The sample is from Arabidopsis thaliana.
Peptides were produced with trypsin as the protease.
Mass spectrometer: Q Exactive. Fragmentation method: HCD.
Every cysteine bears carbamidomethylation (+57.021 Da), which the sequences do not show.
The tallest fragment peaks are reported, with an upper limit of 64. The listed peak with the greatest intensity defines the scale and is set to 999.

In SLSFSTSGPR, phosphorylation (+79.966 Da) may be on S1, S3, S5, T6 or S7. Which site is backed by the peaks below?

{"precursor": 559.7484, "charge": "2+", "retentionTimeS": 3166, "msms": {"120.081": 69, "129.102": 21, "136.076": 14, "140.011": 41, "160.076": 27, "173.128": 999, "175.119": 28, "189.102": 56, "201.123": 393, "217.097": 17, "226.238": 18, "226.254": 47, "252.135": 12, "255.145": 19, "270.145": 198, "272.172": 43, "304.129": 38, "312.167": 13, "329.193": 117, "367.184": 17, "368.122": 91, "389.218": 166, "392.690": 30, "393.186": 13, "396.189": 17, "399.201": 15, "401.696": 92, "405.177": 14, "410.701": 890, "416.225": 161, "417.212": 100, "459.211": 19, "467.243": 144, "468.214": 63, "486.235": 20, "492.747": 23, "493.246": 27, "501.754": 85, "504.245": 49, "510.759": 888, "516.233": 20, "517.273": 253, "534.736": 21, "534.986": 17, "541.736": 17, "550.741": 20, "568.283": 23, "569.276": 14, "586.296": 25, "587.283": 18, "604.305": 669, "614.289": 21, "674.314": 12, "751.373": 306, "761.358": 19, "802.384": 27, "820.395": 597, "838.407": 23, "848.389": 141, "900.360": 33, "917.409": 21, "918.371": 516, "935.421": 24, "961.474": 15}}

For b2+ at 201.123, y9++ at 516.233 and y8+ at 918.371, S3 gives a match and placement on S1 gives none. Fits S3, not S5: b3+ at 368.122, y6+ at 604.305 and y7+ at 751.373. Placement on S3 fits y5+ at 517.273, y6+ at 604.305 and y7+ at 751.373; placement on T6 does not. It sits on S3: SLS[+79.9663]FSTSGPR.

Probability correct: 0.99
Fragment matches: 120.08 immonium F, 173.13 a2+, 175.12 y1+, 201.12 b2+, 255.15 y2-NH3+, 270.15 b3-H3PO4+, 272.17 y2+, 312.17 y3-NH3+, 329.19 y3+, 367.18 y7-H2O++, 368.12 b3+, 399.20 y4-NH3+, 410.70 y8-H3PO4++, 416.23 y4+, 417.21 b4-H3PO4+, 467.24 y9-H3PO4++, 504.25 b5-H3PO4+, 510.76 p-H3PO4++, 516.23 y9++, 517.27 y5+, 550.74 p-H2O++, 586.30 y6-H2O+, 587.28 y6-NH3+, 604.31 y6+, 751.37 y7+, 820.40 y8-H3PO4+, 900.36 y8-H2O+, 918.37 y8+